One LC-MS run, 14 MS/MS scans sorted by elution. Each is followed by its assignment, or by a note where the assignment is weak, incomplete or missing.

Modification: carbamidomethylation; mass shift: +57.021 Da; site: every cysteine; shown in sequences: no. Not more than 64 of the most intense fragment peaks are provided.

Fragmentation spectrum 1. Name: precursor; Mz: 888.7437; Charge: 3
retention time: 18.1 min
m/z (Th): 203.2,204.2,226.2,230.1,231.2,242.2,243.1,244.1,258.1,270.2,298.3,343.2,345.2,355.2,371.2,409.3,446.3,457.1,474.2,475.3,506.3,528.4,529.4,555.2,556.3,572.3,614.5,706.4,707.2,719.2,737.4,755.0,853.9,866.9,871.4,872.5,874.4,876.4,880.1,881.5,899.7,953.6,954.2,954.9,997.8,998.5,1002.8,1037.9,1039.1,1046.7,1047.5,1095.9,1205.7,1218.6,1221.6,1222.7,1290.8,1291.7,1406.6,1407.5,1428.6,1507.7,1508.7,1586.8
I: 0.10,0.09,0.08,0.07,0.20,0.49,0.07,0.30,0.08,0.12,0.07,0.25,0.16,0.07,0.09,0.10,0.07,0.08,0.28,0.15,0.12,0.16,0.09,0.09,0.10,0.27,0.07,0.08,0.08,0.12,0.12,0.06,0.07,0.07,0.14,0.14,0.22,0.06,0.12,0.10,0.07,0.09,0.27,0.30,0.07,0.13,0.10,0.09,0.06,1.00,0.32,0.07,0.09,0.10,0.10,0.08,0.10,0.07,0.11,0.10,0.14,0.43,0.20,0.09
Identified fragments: 506.3 -> y4 | 706.4 -> y6 | 874.4 -> y8 | 1428.6 -> y13 | 954.9 -> y18 2+ | 997.8 -> y19 2+ | 1046.7 -> y20 2+ | 1095.9 -> y21 2+ | 231.2 -> b2 | 345.2 -> b3 | 474.2 -> b4 | 258.1 -> y2-H2O | 457.1 -> b4-NH3 | 556.3 -> b5-NH3 | 1218.6 -> b12-H2O | 446.3 -> a4 | 203.2 -> y3 2+ or a2 | 555.2 -> b5-H2O or b16 3+
Leading candidate: TENEVPSPASSHHSSN(deam)QPASLTEEK 0.70; else TENEVPSPASSHHSSNQ(deam)PASLTEEK 0.25
Same sequence; the site is what is uncertain.
Measured neutral mass: 2663.209 Da

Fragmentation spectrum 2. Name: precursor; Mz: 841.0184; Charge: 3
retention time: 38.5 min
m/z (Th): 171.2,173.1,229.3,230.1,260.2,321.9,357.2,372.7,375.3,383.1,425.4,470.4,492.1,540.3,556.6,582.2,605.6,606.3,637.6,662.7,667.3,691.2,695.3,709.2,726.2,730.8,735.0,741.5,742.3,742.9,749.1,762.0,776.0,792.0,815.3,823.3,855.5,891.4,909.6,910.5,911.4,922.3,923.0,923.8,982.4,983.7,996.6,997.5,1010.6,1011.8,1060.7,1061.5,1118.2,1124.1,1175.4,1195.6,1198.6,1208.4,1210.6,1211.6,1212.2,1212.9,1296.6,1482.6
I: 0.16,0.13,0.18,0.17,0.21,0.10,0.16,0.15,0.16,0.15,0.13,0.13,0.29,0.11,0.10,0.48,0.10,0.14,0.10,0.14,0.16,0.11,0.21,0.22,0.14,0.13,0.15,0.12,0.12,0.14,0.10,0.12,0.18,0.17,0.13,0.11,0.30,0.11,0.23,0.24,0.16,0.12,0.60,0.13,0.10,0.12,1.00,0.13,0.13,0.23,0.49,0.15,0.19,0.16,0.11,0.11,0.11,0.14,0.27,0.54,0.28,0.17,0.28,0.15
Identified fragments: -
Leading candidate: unidentified
Measured neutral mass: 2520.033 Da

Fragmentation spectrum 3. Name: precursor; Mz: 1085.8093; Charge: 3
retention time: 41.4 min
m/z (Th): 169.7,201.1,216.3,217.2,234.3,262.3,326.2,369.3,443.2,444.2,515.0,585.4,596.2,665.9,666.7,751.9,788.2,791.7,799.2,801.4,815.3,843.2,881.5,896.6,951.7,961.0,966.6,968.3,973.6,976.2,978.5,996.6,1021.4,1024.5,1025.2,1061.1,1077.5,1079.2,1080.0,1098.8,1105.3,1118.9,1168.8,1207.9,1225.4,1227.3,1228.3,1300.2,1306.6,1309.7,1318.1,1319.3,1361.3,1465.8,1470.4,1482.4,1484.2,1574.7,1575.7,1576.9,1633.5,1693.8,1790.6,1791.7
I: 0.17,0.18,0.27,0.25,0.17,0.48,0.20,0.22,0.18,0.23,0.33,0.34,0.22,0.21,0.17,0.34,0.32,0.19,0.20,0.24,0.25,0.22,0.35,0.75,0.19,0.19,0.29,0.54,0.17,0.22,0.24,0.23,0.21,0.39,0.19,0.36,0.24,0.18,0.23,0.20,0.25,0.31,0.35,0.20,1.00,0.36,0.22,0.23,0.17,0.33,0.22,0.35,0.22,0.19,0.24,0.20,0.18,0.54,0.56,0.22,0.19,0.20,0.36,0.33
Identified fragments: -
Leading candidate: unassigned
Measured neutral mass: 3254.406 Da

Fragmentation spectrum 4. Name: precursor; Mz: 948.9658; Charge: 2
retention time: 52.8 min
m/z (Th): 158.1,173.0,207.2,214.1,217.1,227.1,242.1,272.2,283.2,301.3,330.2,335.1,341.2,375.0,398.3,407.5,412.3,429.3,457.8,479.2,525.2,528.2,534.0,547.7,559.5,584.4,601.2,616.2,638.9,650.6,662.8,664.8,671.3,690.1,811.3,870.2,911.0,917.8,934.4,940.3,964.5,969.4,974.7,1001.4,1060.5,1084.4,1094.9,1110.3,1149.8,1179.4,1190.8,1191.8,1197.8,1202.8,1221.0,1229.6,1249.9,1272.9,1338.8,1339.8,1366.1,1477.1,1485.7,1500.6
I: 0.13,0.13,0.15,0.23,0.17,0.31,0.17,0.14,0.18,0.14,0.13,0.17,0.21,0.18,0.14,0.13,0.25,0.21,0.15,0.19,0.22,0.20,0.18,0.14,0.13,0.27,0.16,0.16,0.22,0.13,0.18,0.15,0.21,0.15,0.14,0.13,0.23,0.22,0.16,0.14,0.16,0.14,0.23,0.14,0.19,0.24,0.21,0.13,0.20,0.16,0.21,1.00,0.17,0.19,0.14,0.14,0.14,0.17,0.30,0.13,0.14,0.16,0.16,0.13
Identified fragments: 964.5 -> y8 | 1190.8 -> y10 | 227.1 -> b2 | 341.2 -> b3 | 412.3 -> b4 | 559.5 -> b5 | 158.1 -> y1-NH3
Leading candidate: IINAFFPEGEDQVNFR at M+1 0.20; else IINAFFPEGEDQ(deam)VNFR 0.15; else IINAFFPEGEDQVN(deam)FR 0.05; else something unlisted 0.60
Measured neutral mass: 1895.917 Da (M+1 peak)

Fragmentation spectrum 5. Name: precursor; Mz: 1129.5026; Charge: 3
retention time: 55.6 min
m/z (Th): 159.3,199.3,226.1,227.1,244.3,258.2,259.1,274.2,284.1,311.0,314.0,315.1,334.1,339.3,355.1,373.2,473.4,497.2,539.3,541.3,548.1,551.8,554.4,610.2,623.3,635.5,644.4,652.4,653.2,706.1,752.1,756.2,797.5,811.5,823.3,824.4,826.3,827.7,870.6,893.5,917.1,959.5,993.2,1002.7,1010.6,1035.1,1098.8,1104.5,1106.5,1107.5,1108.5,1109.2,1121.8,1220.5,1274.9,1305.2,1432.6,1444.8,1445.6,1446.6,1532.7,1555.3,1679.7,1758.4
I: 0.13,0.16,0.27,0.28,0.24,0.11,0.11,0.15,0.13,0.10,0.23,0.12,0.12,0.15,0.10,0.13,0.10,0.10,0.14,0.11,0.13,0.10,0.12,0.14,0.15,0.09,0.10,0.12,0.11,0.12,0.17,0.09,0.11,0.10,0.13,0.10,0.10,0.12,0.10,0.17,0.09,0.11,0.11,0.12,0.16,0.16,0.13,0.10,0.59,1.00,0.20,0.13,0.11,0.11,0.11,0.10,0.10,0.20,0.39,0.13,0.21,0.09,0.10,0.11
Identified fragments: -
Leading candidate: unknown
Measured neutral mass: 3385.486 Da

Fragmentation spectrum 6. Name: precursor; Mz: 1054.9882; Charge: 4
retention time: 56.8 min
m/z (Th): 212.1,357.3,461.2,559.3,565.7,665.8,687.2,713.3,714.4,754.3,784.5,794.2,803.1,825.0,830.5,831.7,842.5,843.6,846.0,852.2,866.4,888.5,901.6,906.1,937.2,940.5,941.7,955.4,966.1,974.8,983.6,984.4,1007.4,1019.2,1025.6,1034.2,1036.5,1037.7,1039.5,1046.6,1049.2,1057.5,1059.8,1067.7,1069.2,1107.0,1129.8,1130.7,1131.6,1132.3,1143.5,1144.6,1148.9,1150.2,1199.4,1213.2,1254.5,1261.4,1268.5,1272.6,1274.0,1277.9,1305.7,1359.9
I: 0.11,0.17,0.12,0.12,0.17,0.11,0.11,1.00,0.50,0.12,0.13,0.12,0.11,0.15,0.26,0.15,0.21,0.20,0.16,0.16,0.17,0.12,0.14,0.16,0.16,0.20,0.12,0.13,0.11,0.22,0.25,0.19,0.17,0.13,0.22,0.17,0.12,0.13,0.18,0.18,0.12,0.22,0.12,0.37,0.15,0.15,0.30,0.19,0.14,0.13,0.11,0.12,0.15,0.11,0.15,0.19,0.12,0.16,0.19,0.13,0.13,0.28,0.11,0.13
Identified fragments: 559.3 -> y4 | 713.3 -> y6 | 357.3 -> y6 2+ | 842.5 -> y7 | 955.4 -> y8 | 1143.5 -> y10 | 1272.6 -> y11 | 866.4 -> b15 2+ | 983.6 -> b17 2+ | 1067.7 -> b19 2+ | 1148.9 -> b20 2+ | 1213.2 -> b21 2+ | 1039.5 -> y9-NH3 | 1254.5 -> y11-H2O | 1036.5 -> b9-NH3 | 714.4 -> y6 M+1
Leading candidate: ETM(ox)NPHDIVQDAIHNFSPAYQQYTQQ(deam)STLEPGPTWR 0.35; else ETM(ox)NPHDIVQDAIHNFSPAYQQYTQQSTLEPGPTWR at M+1 0.15; else ETM(ox)NPHDIVQDAIHNFSPAYQQ(deam)YTQQSTLEPGPTWR 0.10; else ETM(ox)NPHDIVQDAIHNFSPAYQQYTQ(deam)QSTLEPGPTWR 0.05; else something unlisted 0.35
Measured neutral mass: 4215.924 Da

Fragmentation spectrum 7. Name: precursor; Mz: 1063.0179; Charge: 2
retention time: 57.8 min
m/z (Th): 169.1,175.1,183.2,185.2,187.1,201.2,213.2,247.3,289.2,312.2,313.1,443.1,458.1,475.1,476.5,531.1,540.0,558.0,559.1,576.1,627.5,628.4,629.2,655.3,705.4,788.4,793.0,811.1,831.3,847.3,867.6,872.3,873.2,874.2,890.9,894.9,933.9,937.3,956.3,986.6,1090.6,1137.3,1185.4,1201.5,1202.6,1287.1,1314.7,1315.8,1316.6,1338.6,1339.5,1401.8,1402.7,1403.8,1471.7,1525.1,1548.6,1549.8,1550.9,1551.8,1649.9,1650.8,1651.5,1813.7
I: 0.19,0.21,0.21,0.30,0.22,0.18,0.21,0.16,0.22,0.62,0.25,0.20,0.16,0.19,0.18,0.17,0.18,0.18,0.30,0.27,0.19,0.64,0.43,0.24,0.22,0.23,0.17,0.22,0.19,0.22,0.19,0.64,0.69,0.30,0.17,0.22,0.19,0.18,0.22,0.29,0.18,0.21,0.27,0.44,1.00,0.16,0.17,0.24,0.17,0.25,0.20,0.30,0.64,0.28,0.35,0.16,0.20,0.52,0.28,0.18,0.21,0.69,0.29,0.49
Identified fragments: 175.1 -> y1 | 289.2 -> y2 | 531.1 -> y4 | 628.4 -> y5 | 872.3 -> y7 | 986.6 -> y8 | 1202.6 -> y10 | 1315.8 -> y11 | 1402.7 -> y12 | 1549.8 -> y13 | 1650.8 -> y14 | 1813.7 -> y15 | 213.2 -> b2 | 312.2 -> b3 | 475.1 -> b4 | 576.1 -> b5 | 705.4 -> b6-H2O | 185.2 -> a2 | 1316.6 -> y11 M+1 | 1403.8 -> y12 M+1 | 1550.9 -> y13 M+1
Leading candidate: DPVYTFSISQ(deam)NPFPIENR 0.80; else DPVYTFSISQN(deam)PFPIENR 0.10
Same sequence; the site is what is uncertain.
Measured neutral mass: 2124.021 Da

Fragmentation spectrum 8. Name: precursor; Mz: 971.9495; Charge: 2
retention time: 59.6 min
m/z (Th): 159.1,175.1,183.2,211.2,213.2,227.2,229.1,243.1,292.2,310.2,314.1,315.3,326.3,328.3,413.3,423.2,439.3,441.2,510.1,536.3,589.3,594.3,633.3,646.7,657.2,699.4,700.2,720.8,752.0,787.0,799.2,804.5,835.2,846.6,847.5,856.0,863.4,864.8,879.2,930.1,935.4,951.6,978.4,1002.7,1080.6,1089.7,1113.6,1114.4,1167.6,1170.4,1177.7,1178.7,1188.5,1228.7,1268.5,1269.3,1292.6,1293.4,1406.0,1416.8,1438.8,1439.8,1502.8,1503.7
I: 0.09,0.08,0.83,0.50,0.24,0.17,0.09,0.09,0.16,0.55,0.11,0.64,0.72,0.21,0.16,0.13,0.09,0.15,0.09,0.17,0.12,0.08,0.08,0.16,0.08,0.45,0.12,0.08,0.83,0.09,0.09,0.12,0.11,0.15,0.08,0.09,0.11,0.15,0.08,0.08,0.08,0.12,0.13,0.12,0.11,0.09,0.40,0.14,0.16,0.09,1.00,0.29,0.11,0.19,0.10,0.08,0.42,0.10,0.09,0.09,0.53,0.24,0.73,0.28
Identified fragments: 175.1 -> y1 | 589.3 -> y4 | 951.6 -> y7 | 1080.6 -> y8 | 1167.6 -> y9 | 1268.5 -> y10 | 1502.8 -> y12 | 752.0 -> y12 2+ | 864.8 -> y14 2+ | 441.2 -> b4 | 699.4 -> y5-H2O | 423.2 -> b4-H2O | 510.1 -> b5-H2O | 657.2 -> b6-H2O | 413.3 -> a4 | 863.4 -> b8 or y6-NH3 | 159.1 -> imm(W) | 700.2 -> y5-H2O M+1 | 1503.7 -> y12 M+1
Leading candidate: DVPESFTSEAYQWLN(deam)R 0.90
Modifications: deamidation on N15
Measured neutral mass: 1941.884 Da

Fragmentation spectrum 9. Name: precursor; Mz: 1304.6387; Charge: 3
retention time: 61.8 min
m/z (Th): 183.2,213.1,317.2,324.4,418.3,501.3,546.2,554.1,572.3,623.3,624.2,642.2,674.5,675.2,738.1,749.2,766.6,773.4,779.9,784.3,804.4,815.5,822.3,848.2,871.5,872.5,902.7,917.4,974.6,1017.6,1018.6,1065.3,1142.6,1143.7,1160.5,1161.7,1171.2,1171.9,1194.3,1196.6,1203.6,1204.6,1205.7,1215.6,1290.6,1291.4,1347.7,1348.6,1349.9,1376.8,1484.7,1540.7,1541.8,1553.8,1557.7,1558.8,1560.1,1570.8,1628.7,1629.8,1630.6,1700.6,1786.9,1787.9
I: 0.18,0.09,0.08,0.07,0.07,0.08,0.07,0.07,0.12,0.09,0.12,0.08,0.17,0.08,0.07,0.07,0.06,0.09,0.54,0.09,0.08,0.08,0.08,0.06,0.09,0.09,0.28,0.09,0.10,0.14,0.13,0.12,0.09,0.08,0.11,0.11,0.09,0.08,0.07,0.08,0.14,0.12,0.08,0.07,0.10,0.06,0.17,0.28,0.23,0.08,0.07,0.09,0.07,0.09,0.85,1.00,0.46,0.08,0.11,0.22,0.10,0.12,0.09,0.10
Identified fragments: 317.2 -> y3 | 418.3 -> y4 | 546.2 -> y5 | 674.5 -> y6 | 773.4 -> y7 | 902.7 -> y8 | 1017.6 -> y9 | 1203.6 -> y11 | 1290.6 -> y12 | 1347.7 -> y13 | 1557.7 -> y15 | 779.9 -> y15 2+ | 1628.7 -> y16 | 1786.9 -> y18 | 1065.3 -> y22 2+ | 1171.2 -> y24 2+ | 822.3 -> b8 | 1160.5 -> b12 | 1570.8 -> b16 | 1540.7 -> y15-NH3 | 804.4 -> b8-H2O | 917.4 -> b9-H2O | 974.6 -> b10-H2O | 1204.6 -> y11 M+1 | 1541.8 -> y15-NH3 M+1 | 1558.8 -> y15 M+1 | 1787.9 -> y18 M+1
Leading candidate: TLGGYSWGLGPAPLLSPDPSSASAAPIGSGEDEVQQTAAR at M+1 0.35; else something unlisted 0.65
Measured neutral mass: 3910.894 Da (M+1 peak)

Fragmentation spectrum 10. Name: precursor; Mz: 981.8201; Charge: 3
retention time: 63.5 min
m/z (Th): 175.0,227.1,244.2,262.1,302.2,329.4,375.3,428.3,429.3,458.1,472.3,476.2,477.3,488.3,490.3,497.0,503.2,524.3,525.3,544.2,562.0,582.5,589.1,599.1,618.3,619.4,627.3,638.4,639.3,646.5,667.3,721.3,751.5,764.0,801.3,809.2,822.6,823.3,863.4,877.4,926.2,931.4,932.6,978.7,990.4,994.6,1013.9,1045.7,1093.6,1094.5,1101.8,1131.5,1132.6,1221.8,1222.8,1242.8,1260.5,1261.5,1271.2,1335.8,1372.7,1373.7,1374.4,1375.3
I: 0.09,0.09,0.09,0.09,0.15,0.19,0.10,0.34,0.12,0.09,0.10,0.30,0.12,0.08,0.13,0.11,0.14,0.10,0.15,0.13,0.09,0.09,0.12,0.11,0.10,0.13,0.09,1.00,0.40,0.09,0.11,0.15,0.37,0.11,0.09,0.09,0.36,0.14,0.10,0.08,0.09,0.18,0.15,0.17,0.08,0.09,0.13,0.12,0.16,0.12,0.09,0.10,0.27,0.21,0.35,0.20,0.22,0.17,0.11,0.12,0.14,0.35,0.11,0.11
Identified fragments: 175.0 -> y1 | 428.3 -> y4 | 638.4 -> y6 | 751.5 -> y7 | 822.6 -> y8 | 978.7 -> y10 | 1093.6 -> y11 | 1222.8 -> y12 | 525.3 -> b4 | 809.2 -> b7 | 1221.8 -> b11 | 524.3 -> y5-NH3 | 863.4 -> b8-NH3 | 429.3 -> y4 M+1 | 639.3 -> y6 M+1 | 1094.5 -> y11 M+1
Leading candidate: M(ox)TEFGNLALIDQDAGQEDGVAIPLPGVR at M+1 0.75; else M(ox)TEFGNLALIDQ(deam)DAGQEDGVAIPLPGVR 0.05; else M(ox)TEFGNLALIDQDAGQ(deam)EDGVAIPLPGVR 0.05; else something unlisted 0.15
Measured neutral mass: 2942.438 Da (M+1 peak)

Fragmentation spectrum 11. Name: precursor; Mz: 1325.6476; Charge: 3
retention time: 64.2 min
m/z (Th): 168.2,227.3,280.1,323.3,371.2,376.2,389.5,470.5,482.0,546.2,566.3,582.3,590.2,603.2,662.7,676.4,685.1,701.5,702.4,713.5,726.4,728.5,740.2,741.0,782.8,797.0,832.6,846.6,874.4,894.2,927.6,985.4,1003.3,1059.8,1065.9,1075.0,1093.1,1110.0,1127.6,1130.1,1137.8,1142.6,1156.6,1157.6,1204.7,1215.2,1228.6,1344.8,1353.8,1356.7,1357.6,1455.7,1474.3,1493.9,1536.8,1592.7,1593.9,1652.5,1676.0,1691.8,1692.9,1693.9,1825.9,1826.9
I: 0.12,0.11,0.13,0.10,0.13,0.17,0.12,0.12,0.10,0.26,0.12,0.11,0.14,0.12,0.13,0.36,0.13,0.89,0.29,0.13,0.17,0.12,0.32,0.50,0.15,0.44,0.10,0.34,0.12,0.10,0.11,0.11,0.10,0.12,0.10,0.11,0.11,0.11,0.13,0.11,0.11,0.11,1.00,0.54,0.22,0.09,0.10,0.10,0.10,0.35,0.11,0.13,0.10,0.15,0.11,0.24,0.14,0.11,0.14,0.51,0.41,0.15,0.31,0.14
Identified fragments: 389.5 -> y3 | 701.5 -> y6 | 1059.8 -> y9 | 1156.6 -> y10 | 1356.7 -> y12 | 1455.7 -> y13 | 728.5 -> y13 2+ | 1825.9 -> y16 | 227.3 -> b2 | 546.2 -> b9 2+ | 1204.7 -> b10 | 603.2 -> b10 2+ | 676.4 -> b11 2+ | 740.2 -> b12 2+ | 1592.7 -> b13 | 797.0 -> b13 2+ | 1691.8 -> b14 | 846.6 -> b14 2+ | 1075.0 -> b18 2+ | 371.2 -> y3-H2O | 702.4 -> y6 M+1 | 1157.6 -> y10 M+1 | 1357.6 -> y12 M+1 | 1593.9 -> b13 M+1 | 1692.9 -> b14 M+1 | 1826.9 -> y16 M+1
Leading candidate: LLDHCNSNHLFQIVPVTCPICVSLPWGDPSQITR at M+1 0.65; else LLDHCNSNHLFQIVPVTCPICVSLPWGDPSQ(deam)ITR 0.05; else something unlisted 0.30
Measured neutral mass: 3973.921 Da (M+1 peak)

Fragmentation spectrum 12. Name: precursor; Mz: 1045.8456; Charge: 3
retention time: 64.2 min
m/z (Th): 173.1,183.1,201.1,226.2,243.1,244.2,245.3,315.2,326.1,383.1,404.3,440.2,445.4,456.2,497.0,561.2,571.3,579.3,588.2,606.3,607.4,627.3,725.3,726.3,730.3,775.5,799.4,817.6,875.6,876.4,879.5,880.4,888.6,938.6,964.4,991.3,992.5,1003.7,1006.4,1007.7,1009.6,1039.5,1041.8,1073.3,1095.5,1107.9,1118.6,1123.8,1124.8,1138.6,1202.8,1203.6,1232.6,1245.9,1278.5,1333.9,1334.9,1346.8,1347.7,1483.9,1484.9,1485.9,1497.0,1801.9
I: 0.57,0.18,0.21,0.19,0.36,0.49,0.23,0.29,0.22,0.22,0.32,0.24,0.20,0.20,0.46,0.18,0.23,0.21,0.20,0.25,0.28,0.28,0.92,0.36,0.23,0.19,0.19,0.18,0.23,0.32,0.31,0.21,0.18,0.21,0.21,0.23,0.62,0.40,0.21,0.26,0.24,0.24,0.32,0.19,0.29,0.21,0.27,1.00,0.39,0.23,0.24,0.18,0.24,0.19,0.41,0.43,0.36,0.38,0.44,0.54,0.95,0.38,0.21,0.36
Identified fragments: 404.3 -> y4 | 817.6 -> y8 | 1003.7 -> y9 | 1118.6 -> y10 | 1346.8 -> y12 | 1801.9 -> y17 | 1006.4 -> y19 2+ | 725.3 -> b6 | 879.5 -> b8 | 440.2 -> b8 2+ | 992.5 -> b9 | 497.0 -> b9 2+ | 1123.8 -> b10 | 1333.9 -> b12 | 726.3 -> b6 M+1 | 880.4 -> b8 M+1 | 1124.8 -> b10 M+1 | 1334.9 -> b12 M+1
Leading candidate: RQPMPDPGLMPLPDTAADLDWSNLVDAAK at M+1 0.90
Modifications: none
Measured neutral mass: 3134.515 Da (M+1 peak)

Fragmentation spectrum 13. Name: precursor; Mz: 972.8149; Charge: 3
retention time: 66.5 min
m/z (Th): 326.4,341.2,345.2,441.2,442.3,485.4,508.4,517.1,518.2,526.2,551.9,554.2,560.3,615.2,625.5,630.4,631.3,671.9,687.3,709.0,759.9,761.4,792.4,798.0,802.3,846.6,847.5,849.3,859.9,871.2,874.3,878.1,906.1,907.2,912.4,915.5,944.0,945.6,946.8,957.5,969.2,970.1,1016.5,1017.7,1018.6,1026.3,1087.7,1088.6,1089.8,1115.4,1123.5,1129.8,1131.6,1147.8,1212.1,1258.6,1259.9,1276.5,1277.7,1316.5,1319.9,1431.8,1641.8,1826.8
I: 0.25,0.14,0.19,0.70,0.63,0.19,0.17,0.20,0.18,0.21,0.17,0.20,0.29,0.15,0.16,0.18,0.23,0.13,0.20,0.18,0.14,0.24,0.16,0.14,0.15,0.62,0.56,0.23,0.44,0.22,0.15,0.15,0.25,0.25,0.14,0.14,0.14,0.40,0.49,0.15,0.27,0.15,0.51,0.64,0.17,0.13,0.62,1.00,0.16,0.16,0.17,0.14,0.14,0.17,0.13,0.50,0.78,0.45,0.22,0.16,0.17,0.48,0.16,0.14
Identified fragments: 517.1 -> y4 | 630.4 -> y5 | 846.6 -> y7 | 945.6 -> y8 | 1016.5 -> y9 | 1087.7 -> y10 | 687.3 -> b6 | 1276.5 -> b11 | 915.5 -> b16 2+ | 1258.6 -> b11-H2O | 792.4 -> b14-H2O 2+ | 1277.7 -> b11 M+1
Leading candidate: Q(deam)GSLYHEM(ox)AIEPLDDIAAVTDILTQR 0.70; else QGSLYHEM(ox)AIEPLDDIAAVTDILTQ(deam)R 0.05; else something unlisted 0.25
Same sequence; the site is what is uncertain.
Measured neutral mass: 2915.423 Da

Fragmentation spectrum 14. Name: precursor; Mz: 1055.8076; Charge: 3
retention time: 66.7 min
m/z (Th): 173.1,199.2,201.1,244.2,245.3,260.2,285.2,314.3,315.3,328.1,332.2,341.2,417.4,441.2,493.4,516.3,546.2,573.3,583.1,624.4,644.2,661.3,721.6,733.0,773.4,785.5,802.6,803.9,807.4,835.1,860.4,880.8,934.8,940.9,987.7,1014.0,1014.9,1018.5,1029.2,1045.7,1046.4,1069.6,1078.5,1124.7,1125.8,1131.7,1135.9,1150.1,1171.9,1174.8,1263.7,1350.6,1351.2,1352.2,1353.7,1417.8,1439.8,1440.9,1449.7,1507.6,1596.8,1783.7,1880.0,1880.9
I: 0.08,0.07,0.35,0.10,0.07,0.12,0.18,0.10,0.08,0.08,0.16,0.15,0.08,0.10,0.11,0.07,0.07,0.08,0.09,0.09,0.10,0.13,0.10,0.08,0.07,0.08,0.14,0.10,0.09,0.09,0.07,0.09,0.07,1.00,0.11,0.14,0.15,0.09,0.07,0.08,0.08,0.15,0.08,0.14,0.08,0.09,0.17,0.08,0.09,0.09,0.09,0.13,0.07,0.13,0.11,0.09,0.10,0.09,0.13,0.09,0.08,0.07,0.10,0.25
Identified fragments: -
Leading candidate: unknown
Measured neutral mass: 3164.401 Da

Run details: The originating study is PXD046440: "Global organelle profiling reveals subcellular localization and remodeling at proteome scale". Organisms in this study: Homo sapiens and Human coronavirus OC43. Sample details: strain: HEK293; material: cells. Protein digestion was performed with trypsin. Run on Orbitrap Fusion Lumos, fragmented with HCD. The fragment scans are low resolution (about ±0.5 m/z).